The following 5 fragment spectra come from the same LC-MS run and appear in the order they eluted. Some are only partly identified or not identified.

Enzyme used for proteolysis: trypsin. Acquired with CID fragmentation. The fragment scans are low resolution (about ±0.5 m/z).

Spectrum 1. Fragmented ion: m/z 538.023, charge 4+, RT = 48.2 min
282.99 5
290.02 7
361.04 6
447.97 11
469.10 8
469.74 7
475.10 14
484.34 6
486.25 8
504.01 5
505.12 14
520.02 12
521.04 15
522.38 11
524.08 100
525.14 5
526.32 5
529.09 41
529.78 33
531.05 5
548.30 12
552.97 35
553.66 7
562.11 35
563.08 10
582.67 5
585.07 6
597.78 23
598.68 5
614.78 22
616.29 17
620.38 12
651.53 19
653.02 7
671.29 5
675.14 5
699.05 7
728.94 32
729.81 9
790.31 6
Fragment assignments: y5 = 562.11, b16-H2O^2 = 728.94, b14-H2O^2 = 597.78, y4 = 475.10, b13-H2O^2 = 548.30, y5 M+1 = 563.08, y2 = 290.02, y3 = 361.04, y7 = 790.31
Peptide call: RGTGGVDTAAVGAVFDISNADR
How sure: very likely, 90%
Alternative assignments: none
Cleavages seen: 5 of 21

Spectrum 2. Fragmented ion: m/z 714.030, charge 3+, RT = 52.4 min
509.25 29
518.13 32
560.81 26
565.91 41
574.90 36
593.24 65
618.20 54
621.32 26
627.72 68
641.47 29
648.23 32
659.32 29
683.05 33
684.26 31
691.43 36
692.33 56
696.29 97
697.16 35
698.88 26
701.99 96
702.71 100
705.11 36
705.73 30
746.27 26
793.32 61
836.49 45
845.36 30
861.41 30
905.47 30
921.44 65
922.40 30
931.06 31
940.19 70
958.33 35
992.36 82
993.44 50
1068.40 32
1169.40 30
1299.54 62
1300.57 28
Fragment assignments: y8 = 992.36, y17^2 = 940.19, y8 M+1 = 993.44, b11^2 = 574.90, b10^2 = 518.13, b12^2 = 648.23, b16^2 = 905.47, y7 = 845.36, b10-H2O^2 = 509.25, y6-H2O = 641.47, y6 = 659.32, y17-H2O^3 or y17-NH3^3 = 621.32
Peptide call: FNGGGHINHTIFWTNLSPK
How sure: very likely, 90%
Alternative assignments: none
Cleavages seen: 6 of 18

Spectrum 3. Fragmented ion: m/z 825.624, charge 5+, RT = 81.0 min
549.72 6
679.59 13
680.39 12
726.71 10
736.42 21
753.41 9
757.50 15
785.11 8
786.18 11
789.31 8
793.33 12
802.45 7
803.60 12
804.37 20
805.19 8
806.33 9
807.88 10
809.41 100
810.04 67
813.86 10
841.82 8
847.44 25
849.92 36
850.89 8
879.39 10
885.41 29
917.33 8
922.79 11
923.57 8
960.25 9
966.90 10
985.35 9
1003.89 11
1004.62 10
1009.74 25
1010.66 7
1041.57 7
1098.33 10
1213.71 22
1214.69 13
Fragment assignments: y21^3 = 809.41, b15^2 = 849.92, y23^3 = 885.41, y26^3 = 1009.74, y21^2 = 1213.71, b13^2 = 736.42, b14^2 or y13^2 = 793.33, b7 = 786.18, b10 = 1098.33, b9 = 985.35, b10^2 = 549.72
Peptide call: HLEGM(ox)SDQAIMELNLPTGIPIVYELDQNLKPTKPM(ox)R
How sure: toss-up, 55%
Alternative assignments: something else [toss-up, 45%]

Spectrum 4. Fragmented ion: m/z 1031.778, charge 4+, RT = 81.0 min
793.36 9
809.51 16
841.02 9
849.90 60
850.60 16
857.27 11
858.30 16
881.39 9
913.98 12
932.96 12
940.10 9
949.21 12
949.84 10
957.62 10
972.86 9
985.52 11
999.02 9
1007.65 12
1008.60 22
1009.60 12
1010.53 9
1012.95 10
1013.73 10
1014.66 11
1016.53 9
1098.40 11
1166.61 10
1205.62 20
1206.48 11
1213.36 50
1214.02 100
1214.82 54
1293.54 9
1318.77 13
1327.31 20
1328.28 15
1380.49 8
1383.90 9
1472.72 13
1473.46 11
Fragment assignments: y21^2 = 1214.02, b15^2 = 849.90, y23^2 = 1327.31, b17^2 = 949.21, b9 = 985.52, b10 = 1098.40, y24^2 = 1383.90, b14^2 or y13^2 = 793.36
Peptide call: HLEGM(ox)SDQAIMELNLPTGIPIVYELDQNLKPTKPM(ox)R
How sure: toss-up, 40%
Alternative assignments: HLEGMSDQAIM(ox)ELNLPTGIPIVYELDQNLKPTKPM(ox)R [long shot, 15%]; something else [toss-up, 45%]

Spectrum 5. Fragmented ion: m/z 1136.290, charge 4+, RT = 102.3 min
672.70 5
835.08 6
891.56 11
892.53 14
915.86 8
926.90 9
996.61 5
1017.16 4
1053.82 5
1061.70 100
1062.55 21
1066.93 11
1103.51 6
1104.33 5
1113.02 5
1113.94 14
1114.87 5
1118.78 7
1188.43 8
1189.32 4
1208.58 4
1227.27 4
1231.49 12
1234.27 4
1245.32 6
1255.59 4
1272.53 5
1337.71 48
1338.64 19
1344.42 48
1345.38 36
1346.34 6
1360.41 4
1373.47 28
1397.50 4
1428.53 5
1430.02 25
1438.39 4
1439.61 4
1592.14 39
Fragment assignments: y28^3 = 1061.70, y23^2 = 1337.71, y28^2 = 1592.14, y24^2 = 1373.47, y25^2 = 1430.02, y30^3 = 1113.94, y23^3 = 892.53, y24^3 = 915.86, y17^2 = 996.61, b12 = 1360.41, b13-H2O = 1439.61
Peptide call: EAM(ox)QQADDWLGVPQVIAPEEIVDPNVDEHSVMTYLSQFPK
How sure: toss-up, 45%
Alternative assignments: EAMQQADDWLGVPQVIAPEEIVDPNVDEHSVM(ox)TYLSQFPK [long shot, 15%]; something else [toss-up, 40%]